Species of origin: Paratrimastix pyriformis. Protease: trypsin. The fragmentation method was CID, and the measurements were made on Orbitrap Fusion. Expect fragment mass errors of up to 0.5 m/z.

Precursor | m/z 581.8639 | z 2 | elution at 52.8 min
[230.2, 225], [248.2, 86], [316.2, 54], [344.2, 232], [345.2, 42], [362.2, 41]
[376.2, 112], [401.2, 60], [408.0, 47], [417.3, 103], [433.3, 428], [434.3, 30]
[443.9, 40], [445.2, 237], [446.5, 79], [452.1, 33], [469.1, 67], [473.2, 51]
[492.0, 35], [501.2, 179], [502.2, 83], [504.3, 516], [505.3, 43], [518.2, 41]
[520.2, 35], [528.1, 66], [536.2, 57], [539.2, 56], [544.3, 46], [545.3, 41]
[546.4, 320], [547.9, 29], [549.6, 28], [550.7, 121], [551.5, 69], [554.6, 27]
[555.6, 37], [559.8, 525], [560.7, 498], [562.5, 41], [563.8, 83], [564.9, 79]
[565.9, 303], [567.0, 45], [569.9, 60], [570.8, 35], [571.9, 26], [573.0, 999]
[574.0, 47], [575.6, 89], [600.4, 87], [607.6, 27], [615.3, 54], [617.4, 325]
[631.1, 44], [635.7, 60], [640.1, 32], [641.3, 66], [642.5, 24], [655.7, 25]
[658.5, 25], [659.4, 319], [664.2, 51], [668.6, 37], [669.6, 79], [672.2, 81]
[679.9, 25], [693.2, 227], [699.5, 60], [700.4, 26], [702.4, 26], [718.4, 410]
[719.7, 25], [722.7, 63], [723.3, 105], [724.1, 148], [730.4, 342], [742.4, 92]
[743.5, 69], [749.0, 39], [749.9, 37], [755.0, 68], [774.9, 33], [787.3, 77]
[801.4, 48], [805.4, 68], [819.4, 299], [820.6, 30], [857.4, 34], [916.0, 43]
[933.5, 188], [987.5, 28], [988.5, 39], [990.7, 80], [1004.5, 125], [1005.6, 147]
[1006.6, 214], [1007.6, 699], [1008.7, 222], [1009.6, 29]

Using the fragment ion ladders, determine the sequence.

Taking the precursor at m/z 581.8639 with its charge of 2+, we get a neutral mass of 1161.713 Da.

y ladder as read from the C-terminus, with water plus a proton (19.018) as the base:
y1 376.2: +357.2 = K(+229.16)
y2 433.3: +57.1 = G
y3 504.3: +71.0 = A
y4 617.4: +113.1 = L/I
y5 718.4: +101.0 = T
y6 819.4: +101.0 = T
Remaining mass between the last y ion and MH+: 343.3 = N with the terminal +229.16

b series, read from the N-terminus, starting from a proton (1.007):
b1 344.2: +343.2 = N with the terminal +229.16
b2 445.2: +101.0 = T
b3 546.4: +101.2 = T
b4 659.4: +113.0 = L/I
b5 730.4: +71.0 = A
Delta (MH+ - H2O - last b): 414.3 = possibly G + K(+229.16) (order not shown)

So the match is [TMT6plex]-NTTLAGK[TMT6plex], and its mass works out to 1161.712 Da. Telling L from I takes more than these masses.

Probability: 99%
Assigned peaks:
  316.2 a(1)
  344.2 b(1)
  376.2 y(1)
  417.3 a(2)
  433.3 y(2)
  434.3 y(2)+i
  445.2 b(2)
  504.3 y(3)
  505.3 y(3)+i
  518.2 a(3)
  546.4 b(3)
  573.0 precursor-H2O^2
  600.4 y(4)-NH3
  617.4 y(4)
  641.3 b(4)-H2O
  642.5 b(4)-H2O+i
  659.4 b(4)
  718.4 y(5)
  730.4 b(5)
  819.4 y(6)
  820.6 y(6)+i